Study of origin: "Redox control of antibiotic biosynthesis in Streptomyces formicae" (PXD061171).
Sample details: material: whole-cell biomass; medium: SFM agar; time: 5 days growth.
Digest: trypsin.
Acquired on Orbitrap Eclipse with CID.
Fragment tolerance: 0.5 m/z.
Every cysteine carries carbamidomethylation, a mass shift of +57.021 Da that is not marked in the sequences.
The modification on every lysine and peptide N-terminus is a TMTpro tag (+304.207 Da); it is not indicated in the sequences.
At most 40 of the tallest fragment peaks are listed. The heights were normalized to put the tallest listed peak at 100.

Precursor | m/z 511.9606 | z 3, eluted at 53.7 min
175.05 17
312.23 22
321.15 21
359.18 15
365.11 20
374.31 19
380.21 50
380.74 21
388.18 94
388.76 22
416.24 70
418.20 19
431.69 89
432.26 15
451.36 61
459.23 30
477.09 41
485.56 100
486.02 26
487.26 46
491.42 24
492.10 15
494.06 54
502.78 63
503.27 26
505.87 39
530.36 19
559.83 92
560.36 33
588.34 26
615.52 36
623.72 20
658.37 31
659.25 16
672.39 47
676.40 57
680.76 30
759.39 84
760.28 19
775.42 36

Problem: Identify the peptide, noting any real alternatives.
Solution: ISGGGVSGQAGALR, 0.99

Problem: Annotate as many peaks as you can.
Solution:
y1+	175.05
y3+	359.18
y4+	416.24
y5+	487.26
y7+	672.39
y8+	759.39
y8++	380.21
b1+	418.20
b5+	676.40
b6+	775.42
b7++	431.69
b10++	559.83
b11++	588.34
b12++	623.72
b13++	680.76
b5-H2O+	658.37
b8-H2O++	451.36
b5-H2O+ 13C	659.25
y8+ 13C	760.28